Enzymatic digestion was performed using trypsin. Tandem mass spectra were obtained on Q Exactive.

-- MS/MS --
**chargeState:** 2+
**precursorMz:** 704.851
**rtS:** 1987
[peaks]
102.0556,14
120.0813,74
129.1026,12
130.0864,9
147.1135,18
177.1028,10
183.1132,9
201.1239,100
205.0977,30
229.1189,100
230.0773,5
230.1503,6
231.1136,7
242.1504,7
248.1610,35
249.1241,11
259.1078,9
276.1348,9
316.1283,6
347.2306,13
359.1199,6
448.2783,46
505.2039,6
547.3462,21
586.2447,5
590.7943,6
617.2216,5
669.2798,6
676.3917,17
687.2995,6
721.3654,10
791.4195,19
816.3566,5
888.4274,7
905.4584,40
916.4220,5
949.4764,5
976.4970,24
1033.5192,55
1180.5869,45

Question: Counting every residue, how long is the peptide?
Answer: Residue count: 13.

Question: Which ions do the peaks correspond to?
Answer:
102.0556  imm E
120.0813  imm F
129.1026  y1-H2O
130.0864  y1-NH3
147.1135  y1
177.1028  int. FG-CO
201.1239  a2
205.0977  int. FG
229.1189  b2
230.0773  int. ND
230.1503  y2-H2O
248.1610  y2
276.1348  int. FGA
347.2306  y3
359.1199  int. NDE
448.2783  y4
547.3462  y5
590.7943  y11 2+
676.3917  y6
791.4195  y7
888.4274  y8-NH3
905.4584  y8
976.4970  y9
1033.5192  y10
1180.5869  y11

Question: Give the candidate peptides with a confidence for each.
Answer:
- VEFGANDEVTVTK 99%

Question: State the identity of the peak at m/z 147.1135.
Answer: That's y1 at m/z 147.1135, in other words the last residue (K), charge 1+.

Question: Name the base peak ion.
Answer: m/z 201.1239, ion a2, the first 2 residues (VE), charge 1+, minus CO.

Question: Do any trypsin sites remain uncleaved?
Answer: Count: 0.

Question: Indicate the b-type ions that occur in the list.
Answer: b2.